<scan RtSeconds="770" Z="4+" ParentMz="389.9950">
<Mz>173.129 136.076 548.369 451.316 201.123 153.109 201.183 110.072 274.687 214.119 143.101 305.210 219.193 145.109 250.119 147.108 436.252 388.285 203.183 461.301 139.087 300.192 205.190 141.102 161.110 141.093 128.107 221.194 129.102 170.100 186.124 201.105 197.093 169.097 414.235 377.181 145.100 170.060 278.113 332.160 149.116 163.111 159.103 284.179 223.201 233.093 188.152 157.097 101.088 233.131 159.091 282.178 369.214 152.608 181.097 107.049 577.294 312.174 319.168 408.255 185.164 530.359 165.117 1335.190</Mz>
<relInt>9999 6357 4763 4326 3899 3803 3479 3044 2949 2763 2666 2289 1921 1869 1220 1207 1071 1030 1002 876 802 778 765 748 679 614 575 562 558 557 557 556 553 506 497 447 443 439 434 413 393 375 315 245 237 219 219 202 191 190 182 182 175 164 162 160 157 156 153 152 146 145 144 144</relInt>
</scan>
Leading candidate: SIVNYK(itraq8)PK(itraq8)
ID confidence: very strong, 99%
Mods: an iTRAQ 8-plex tag on K6 and an iTRAQ 8-plex tag on K8
Chemical formula: C58[13C]14H121N17[15N]2O18
Theoretical neutral mass: 1555.9547 Da
Share of listed intensity explained: 54%
Bond coverage: 6 of 7
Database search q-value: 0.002
Residues the ladder does not order: S1-I2
Marked peaks:
mz,ion
136.076,Y immonium
173.129,a2
186.124,int VN-CO
201.123,b2
214.119,int VN
250.119,int NY-CO
274.687,y2++
278.113,int NY
282.178,b3-H2O
300.192,b3
305.210,intact tag
377.181,int VNY
414.235,b4
451.316,y1
530.359,y2-H2O
548.369,y2
577.294,b5

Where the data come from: The protease used was trypsin. Spectra were acquired on Q Exactive.